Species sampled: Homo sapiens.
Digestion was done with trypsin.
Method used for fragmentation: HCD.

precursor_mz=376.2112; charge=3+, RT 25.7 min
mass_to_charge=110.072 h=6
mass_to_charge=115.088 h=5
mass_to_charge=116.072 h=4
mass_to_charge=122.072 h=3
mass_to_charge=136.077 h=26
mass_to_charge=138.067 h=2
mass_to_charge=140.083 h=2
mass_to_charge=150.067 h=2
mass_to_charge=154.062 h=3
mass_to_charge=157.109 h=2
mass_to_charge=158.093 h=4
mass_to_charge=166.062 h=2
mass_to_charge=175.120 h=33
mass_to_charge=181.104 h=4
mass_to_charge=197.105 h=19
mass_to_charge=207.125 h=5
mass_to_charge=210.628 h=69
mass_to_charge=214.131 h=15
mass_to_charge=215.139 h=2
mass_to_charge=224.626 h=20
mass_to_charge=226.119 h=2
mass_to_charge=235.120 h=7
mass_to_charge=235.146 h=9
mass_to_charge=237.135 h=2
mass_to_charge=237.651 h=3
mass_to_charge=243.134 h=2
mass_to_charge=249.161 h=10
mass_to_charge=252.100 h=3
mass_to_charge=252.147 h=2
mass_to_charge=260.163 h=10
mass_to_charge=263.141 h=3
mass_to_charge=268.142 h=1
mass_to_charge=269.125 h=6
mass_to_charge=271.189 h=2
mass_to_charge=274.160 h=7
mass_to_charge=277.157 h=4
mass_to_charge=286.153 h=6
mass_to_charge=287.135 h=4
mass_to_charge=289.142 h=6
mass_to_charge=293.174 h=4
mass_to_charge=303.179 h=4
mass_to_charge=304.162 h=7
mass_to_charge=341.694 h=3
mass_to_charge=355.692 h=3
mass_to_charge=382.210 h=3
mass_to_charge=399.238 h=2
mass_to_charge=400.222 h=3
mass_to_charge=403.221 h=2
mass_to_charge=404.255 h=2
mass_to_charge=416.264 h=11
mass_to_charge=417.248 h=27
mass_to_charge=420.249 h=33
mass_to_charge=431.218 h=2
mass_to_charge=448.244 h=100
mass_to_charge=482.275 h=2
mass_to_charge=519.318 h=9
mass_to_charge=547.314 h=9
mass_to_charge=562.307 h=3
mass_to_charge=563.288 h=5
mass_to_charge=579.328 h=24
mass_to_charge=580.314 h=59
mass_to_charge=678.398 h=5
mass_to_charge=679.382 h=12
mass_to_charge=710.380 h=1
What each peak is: 175.120: y1 +R; 304.162: y2 +Q[+0.9840]; 417.248: y3 +L; 580.314: y4 +Y; 679.382: y5 +V; 214.131: b2 +GR; 448.244: b4 +PH; 224.626: b4²⁺; 547.314: b5 +V; 274.160: b5²⁺; 710.380: b6 +Y; 355.692: b6²⁺; 157.109: y1-H2O; 158.093: y1-NH3; 286.153: y2-H2O; 287.135: y2-NH3; 399.238: y3-H2O; 400.222: y3-NH3; 563.288: y4-NH3; 197.105: b2-NH3; 293.174: b3-H2O; 431.218: b4-NH3; 420.249: a4; 519.318: a5; 207.125: internal-PH-CO; 215.139: internal-LQ[+0.9840]-CO; 235.120: internal-PH; 235.146: internal-VY-CO; 237.135: internal-HV; 243.134: internal-LQ[+0.9840]; 249.161: internal-YL-CO; 263.141: internal-VY; 277.157: internal-YL; 110.072: Imm-H; 136.077: Imm-Y
Best match: GRPHVYLQ[+0.9840]R - 0.99
PTMs: deamidation on Q8; Chemical formula: C50H79N17O13; Calculated mass: 1125.6043 Da; Mass error: +6.6 ppm; Cleavages seen: 6 of 8; Source protein: Uncharacterized protein KIAA2013 (KIAA2013, Q8IYS2); Residues: 197-205; Neutral mass: 1125.612 Da; Residues the ladder does not order: G1-R2, P3-H4